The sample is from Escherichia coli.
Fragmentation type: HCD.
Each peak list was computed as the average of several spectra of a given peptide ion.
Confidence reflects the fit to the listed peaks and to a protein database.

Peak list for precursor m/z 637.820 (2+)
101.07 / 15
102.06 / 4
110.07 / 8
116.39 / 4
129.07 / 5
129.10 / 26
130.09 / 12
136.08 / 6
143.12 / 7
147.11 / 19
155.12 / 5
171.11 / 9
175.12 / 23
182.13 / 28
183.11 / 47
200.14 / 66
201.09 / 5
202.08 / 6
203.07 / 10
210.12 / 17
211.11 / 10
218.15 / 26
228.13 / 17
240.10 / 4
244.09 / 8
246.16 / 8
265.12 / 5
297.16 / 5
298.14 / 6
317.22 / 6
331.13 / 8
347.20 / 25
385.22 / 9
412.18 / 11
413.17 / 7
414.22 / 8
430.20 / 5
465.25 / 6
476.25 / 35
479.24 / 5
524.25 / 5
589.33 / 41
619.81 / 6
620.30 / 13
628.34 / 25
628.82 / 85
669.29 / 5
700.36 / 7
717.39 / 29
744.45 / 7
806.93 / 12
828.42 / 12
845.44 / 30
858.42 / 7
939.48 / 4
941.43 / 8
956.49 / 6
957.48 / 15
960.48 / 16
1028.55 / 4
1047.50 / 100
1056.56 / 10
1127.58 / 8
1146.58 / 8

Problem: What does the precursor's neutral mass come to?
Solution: The value is 1273.625 Da, the product of (m/z − 1.00728) and 2.

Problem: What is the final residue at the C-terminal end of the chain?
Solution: Arginine, symbol R.

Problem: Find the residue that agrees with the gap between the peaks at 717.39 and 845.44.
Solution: A difference of 128.05 is observed; it matches glutamine (Q), residue mass 128.06.

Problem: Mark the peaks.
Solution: y1 +R at 175.12, y2 +A at 246.16, y3 +T at 347.20, y4 +E at 476.25, y5 +L at 589.33, y6 +Q at 717.39, y7 +Q at 845.44, y8 +D at 960.48, y9 +S at 1047.50, y9²⁺ at 524.25, y10 +V at 1146.58, b2 +QV at 228.13, b4 +SD at 430.20, y6-NH3 at 700.36, y7-NH3 at 828.42, y7-H2O²⁺ at 414.22, b2-H2O at 210.12, b2-NH3 at 211.11, b3-H2O at 297.16, b3-NH3 at 298.14, b4-H2O at 412.18, b4-NH3 at 413.17, b6-NH3 at 669.29, a1 at 101.07, a2 at 200.14, parent-H2O²⁺ at 628.82, internal-SD at 203.07, internal-DQ at 244.09, internal-SDQ at 331.13, immonium E at 102.06

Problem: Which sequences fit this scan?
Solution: {"QVSDQQLETAR": 0.99}